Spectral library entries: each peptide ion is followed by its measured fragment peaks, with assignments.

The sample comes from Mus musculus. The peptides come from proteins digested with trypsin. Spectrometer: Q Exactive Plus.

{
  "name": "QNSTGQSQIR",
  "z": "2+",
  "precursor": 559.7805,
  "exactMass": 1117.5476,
  "peakList": [[84.045,17,"imm(Q-NH3)"],[84.081,12],[86.097,15,"imm(L/I)"],[97.449,36],[101.071,22,"a1"],[129.103,37],[141.066,11],[147.113,14],[169.060,45],[175.119,50,"y1"],[186.087,39,"int. GQ"],[197.101,12],[198.087,18],[204.134,14],[225.098,14,"b2-H2O"],[226.082,22,"b2-NH3"],[243.110,14,"b2"],[276.156,17],[284.198,13],[288.203,14,"y2"],[319.160,44],[389.237,14],[390.197,13],[503.294,55,"y4"],[550.775,16,"parent-H2O^2"],[592.293,23],[631.351,17,"y5"],[663.324,46],[688.376,100,"y6"],[789.425,22,"y7"],[876.461,73,"y8"],[877.453,23],[934.442,37]]
}
P(correct): 0.99

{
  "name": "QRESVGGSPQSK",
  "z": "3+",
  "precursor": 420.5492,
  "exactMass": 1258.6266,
  "peakList": [[88.041,8],[101.071,61,"a1"],[102.056,16,"imm(E)"],[110.072,47],[112.087,9,"imm(R-NH3)"],[117.066,14],[120.081,15],[129.102,100,"y1-H2O"],[130.087,14,"y1-NH3"],[136.076,34],[145.061,27],[147.113,29,"y1"],[149.024,29],[158.093,7],[175.119,45],[193.098,27],[226.119,33],[249.572,8],[276.168,8],[284.172,8],[338.182,16],[385.256,22],[414.213,11,"b3"],[432.200,8],[459.256,49,"y4"],[466.242,31],[483.233,30,"b4-H2O"],[484.217,14,"b4-NH3"],[491.226,8],[501.240,51,"b4"],[572.315,10,"a5"],[594.304,12],[600.313,27,"b5"],[603.310,9,"y6"],[619.299,13],[641.292,12],[642.303,11],[660.327,64,"y7"],[714.343,9,"b7"]]
}
P(correct): 0.99

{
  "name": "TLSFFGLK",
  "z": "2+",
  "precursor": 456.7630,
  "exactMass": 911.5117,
  "peakList": [[70.066,6],[72.081,7],[74.060,8,"a1"],[84.081,10,"imm(K-NH3)"],[86.097,47,"imm(L/I)"],[97.065,23],[97.449,9],[99.044,7],[101.060,5],[101.071,9],[109.064,6],[112.112,5],[113.060,5],[115.075,9],[120.081,6,"imm(F)"],[123.080,26],[129.102,6,"y1-H2O"],[130.086,5,"y1-NH3"],[139.075,22],[153.091,6],[155.070,5],[169.085,26],[187.144,100,"a2"],[195.101,7],[209.117,6],[215.139,9,"b2"],[317.217,10,"y3"],[402.965,6],[464.288,6,"y4"],[529.344,8],[611.349,7,"y5"],[638.971,6],[698.383,30,"y6"]]
}
P(correct): 0.99